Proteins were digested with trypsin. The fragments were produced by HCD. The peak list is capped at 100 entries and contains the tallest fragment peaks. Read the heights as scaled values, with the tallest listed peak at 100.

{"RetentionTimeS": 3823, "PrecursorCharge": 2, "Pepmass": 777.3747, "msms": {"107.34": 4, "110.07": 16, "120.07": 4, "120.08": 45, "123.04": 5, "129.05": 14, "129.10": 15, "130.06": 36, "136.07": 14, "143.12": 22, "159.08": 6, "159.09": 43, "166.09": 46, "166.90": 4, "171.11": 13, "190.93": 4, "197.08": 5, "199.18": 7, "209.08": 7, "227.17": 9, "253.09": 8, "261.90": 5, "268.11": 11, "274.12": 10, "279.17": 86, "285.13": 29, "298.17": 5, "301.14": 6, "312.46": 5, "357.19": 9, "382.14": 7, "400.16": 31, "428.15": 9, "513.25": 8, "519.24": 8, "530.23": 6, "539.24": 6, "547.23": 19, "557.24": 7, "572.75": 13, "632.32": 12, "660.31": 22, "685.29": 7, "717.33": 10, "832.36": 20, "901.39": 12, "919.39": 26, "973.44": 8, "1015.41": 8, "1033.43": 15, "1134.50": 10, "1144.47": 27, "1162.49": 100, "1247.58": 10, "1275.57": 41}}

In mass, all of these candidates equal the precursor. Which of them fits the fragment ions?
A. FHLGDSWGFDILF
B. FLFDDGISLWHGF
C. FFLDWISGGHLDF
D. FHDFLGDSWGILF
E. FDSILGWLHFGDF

FHDFLGDSWGILF, candidate D. b and y ions matched: 5 for A, 1 for B, 1 for C, 11 for D and 1 for E.

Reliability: 99%
Peak identities: 166.09 = y1 +F | 279.17 = y2 +L | 285.13 = b2 +FH | 400.16 = b3 +D | 547.23 = b4 +F | 660.31 = b5 +L | 717.33 = b6 +G | 832.36 = b7 +D | 919.39 = b8 +S | 1162.49 = b10 +WG | 1275.57 = b11 +I | 901.39 = b8-H2O | 1144.47 = b10-H2O | 572.75 = b10-H2O 2+ | 632.32 = a5 | 1247.58 = a11 | 143.12 = int(LG-CO) | 171.11 = int(LG) | 199.18 = int(IL-CO) | 227.17 = int(IL) | 253.09 = int(HD) | 274.12 = int(SW) | 357.19 = int(WGI) | 110.07 = imm H | 120.08 = imm F | 159.09 = imm W